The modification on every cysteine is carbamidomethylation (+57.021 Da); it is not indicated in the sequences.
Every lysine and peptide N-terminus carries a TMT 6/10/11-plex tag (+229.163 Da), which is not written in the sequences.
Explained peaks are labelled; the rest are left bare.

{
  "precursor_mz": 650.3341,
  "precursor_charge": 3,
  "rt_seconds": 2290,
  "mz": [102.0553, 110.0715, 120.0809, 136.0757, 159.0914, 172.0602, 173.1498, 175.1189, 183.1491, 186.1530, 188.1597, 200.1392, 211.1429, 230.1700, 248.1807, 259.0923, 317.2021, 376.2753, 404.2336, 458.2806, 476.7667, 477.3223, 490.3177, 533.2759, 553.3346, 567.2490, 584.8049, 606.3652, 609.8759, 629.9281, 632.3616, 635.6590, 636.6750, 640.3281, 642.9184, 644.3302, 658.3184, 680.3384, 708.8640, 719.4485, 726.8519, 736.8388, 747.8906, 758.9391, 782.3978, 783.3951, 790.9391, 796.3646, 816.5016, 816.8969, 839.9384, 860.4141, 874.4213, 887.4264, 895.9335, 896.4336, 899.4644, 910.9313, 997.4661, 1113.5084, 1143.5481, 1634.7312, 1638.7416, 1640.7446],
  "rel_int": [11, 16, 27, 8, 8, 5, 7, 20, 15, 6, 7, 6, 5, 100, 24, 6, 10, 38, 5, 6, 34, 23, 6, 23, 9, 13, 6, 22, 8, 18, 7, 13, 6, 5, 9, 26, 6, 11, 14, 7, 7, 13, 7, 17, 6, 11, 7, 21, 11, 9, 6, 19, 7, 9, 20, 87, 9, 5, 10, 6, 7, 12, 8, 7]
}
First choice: unknown
Precursor neutral mass: 1947.980 Da

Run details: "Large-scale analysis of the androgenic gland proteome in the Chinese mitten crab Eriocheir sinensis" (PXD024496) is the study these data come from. This one is from Eriocheir sinensis. Proteome profiling of the androgenic gland of the Chinese mitten crab, part of a genome project that combined multiple omics to study sexual development. Androgenic gland samples from three crabs were analysed with no experimental groups. Recorded for this sample: material: androgenic gland. The protease used was trypsin. Setup: Q Exactive HF, HCD.